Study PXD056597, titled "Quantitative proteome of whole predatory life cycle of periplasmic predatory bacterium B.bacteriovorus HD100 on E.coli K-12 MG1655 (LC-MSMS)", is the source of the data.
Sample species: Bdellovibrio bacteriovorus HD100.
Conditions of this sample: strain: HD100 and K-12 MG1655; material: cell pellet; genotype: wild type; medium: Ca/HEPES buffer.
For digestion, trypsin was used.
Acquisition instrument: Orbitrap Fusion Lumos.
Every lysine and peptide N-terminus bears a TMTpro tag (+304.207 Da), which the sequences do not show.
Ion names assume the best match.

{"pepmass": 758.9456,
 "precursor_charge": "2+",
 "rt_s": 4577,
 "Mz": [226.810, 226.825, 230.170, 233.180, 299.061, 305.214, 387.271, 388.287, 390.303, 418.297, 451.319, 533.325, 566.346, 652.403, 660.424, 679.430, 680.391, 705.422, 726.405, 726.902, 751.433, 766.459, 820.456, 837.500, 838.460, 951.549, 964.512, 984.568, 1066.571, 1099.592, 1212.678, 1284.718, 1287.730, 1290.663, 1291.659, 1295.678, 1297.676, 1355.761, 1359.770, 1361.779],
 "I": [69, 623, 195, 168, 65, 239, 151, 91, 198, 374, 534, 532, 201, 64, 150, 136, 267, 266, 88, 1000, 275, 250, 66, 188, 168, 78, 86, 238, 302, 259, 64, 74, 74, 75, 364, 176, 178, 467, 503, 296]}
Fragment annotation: 451.319: y1, 533.325: b2, 418.297: b1, 1066.571: b7, 751.433: b4, 680.391: b3, 1099.592: y7, 766.459: y4, 305.214: intact tag, 984.568: y6, 566.346: y2, 390.303: a1, 837.500: y5, 838.460: b5, 679.430: y3, 951.549: b6, 820.456: b5-H2O, 652.403: a3
Peptide call: IDFASLDK
ID confidence: firm
Modified residues: only the fixed ones
Elemental formula: C57[13C]14H115N11[15N]4O20
Cleavages seen: 7 of 7
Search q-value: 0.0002
Neutral mass: 1515.877 Da